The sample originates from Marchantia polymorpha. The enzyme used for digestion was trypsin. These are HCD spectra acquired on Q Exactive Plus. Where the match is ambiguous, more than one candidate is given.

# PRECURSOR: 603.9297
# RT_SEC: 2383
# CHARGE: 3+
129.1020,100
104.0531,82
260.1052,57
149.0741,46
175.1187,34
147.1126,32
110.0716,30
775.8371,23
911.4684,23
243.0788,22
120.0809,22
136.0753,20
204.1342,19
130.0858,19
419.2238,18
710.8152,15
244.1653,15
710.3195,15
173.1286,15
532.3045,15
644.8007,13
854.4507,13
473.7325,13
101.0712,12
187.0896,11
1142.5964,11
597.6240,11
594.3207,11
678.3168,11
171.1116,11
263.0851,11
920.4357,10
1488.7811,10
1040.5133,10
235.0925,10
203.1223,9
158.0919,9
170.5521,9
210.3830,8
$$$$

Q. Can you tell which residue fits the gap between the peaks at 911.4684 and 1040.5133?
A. Here the gap is 129.0449, a match for glutamate (E) with its residue mass of 129.0426.

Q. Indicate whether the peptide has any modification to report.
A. Yes, list oxidation on M5.

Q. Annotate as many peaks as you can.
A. Imm-Q (101.0712); Imm-M (104.0531); Imm-H (110.0716); y1-H2O (129.1020); y1-NH3 (130.0858); y1 (147.1126); y2 (204.1342); b2-NH3 (243.0788); b2 (260.1052); y4 (419.2238); y5 (532.3045); y12 2+ (644.8007); y13-CH4SO 2+ (678.3168); y13 2+ (710.3195); y13 2+ iso1 (710.8152); y14 2+ (775.8371); y8 (854.4507); y9 (911.4684); y10 (1040.5133)

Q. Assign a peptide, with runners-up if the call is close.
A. MQMMM(ox)TEGGQHLSQGK - probable, 95%; alternatively MQMM(ox)MTEGGQHLSQGK - unlikely, 5%

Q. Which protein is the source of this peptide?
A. Cellulose synthase (AXG93_702s1210, A0A176W919), residues 244 to 259.

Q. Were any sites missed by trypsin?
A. Missed sites: 0.